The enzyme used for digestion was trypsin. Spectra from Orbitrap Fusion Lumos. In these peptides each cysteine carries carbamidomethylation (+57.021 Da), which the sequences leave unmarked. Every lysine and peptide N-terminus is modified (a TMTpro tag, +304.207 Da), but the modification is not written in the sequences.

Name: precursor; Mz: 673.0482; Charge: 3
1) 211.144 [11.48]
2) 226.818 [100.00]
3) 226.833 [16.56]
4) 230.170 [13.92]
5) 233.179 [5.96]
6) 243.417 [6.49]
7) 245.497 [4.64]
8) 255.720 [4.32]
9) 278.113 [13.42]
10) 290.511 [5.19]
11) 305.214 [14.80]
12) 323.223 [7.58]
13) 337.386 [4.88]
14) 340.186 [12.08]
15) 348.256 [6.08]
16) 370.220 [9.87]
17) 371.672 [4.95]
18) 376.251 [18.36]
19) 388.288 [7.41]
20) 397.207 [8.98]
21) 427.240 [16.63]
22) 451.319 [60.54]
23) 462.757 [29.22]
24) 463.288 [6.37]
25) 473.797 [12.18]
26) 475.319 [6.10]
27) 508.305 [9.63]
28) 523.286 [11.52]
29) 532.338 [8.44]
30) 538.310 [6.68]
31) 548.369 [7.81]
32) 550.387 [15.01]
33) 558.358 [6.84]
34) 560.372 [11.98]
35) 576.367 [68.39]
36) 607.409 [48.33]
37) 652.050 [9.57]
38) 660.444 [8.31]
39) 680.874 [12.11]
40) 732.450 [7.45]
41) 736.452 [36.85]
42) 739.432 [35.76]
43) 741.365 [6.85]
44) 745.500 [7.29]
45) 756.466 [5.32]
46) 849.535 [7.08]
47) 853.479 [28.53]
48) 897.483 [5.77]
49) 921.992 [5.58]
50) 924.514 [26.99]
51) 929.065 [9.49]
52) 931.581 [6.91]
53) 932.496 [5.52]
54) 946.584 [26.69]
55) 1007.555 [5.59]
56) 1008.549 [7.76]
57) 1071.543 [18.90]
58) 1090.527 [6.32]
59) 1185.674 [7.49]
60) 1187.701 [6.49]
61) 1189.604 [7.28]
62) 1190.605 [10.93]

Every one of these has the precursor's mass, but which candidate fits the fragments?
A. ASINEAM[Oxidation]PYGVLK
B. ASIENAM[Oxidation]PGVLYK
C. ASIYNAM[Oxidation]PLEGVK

Answer: C
b and y ion matches: 4 for A, 4 for B and 14 for C.

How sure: confident
Ions assigned: 211.144 int(PL); 278.113 int(YN); 305.214 intact tag; 340.186 int(PLE); 348.256 a1; 376.251 b1; 397.207 int(PLEG); 451.319 y1; 463.288 b2; 473.797 y6++; 538.310 y7-H2O++; 548.369 a3; 550.387 y2; 558.358 b3-H2O; 576.367 b3; 607.409 y3; 736.452 y4; 739.432 b4; 849.535 y5; 853.479 b5; 924.514 b6; 946.584 y6; 1071.543 b7